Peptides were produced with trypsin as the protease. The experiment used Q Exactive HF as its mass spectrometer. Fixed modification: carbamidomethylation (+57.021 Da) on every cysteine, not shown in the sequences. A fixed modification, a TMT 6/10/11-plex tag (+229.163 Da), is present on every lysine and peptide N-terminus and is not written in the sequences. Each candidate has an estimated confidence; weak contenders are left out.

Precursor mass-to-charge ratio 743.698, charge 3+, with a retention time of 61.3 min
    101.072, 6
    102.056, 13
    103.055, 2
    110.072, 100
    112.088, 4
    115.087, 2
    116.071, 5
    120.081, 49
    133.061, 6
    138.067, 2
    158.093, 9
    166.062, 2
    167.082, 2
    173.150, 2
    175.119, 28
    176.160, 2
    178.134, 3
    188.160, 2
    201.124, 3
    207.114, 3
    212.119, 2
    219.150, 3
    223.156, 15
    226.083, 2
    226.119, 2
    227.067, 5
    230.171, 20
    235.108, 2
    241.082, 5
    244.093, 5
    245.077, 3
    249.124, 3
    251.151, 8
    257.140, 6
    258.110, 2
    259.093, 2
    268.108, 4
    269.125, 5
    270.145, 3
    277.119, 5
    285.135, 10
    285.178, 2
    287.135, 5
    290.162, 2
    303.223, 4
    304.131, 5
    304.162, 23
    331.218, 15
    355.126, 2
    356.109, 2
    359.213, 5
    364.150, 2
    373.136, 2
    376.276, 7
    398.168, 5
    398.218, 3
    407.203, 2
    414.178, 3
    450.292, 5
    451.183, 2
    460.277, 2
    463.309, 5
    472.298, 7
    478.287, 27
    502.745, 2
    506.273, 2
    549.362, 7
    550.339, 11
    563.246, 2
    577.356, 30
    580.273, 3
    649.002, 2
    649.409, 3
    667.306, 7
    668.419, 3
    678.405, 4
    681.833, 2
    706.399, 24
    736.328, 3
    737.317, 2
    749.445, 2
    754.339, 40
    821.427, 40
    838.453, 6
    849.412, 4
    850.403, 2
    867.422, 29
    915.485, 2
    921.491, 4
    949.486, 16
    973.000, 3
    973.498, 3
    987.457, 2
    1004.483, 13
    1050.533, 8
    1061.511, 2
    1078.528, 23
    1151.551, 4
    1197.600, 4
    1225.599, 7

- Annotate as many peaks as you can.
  [(175.119, "y1"), (304.162, "y2"), (580.273, "y4"), (667.306, "y5"), (754.339, "y6"), (867.422, "y7"), (1004.483, "y8"), (502.745, "y8++"), (1151.551, "y9"), (331.218, "b1"), (478.287, "b2"), (577.356, "b3"), (706.399, "b4"), (821.427, "b5"), (949.486, "b6"), (1078.528, "b7"), (1225.599, "b8"), (681.833, "b9++"), (158.093, "y1-NH3"), (287.135, "y2-NH3"), (563.246, "y4-NH3"), (736.328, "y6-H2O"), (737.317, "y6-NH3"), (849.412, "y7-H2O"), (850.403, "y7-NH3"), (987.457, "y8-NH3"), (460.277, "b2-H2O"), (1061.511, "b7-NH3"), (303.223, "a1"), (450.292, "a2"), (549.362, "a3"), (678.405, "a4"), (921.491, "a6"), (1050.533, "a7"), (1197.600, "a8"), (201.124, "int IS"), (207.114, "int SF-CO"), (223.156, "int HI-CO"), (227.067, "int ED-H2O"), (235.108, "int SF"), (241.082, "int EE-H2O"), (244.093, "int DQ"), (245.077, "int ED"), (249.124, "int EF-CO"), (251.151, "int HI"), (257.140, "int FH-CO"), (258.110, "int QE"), (259.093, "int EE"), (277.119, "int EF"), (285.135, "int FH"), (355.126, "int EDQ-H2O"), (364.150, "int SFE"), (373.136, "int EDQ"), (398.218, "int FHI"), (414.178, "int EFH"), (451.183, "int SSFE"), (101.072, "imm. Q"), (102.056, "imm. E"), (110.072, "imm. H"), (112.088, "imm. R-NH3"), (120.081, "imm. F"), (230.171, "tag ion")]

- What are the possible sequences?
  TFVEDQEFHISSFEER
ID confidence: 99%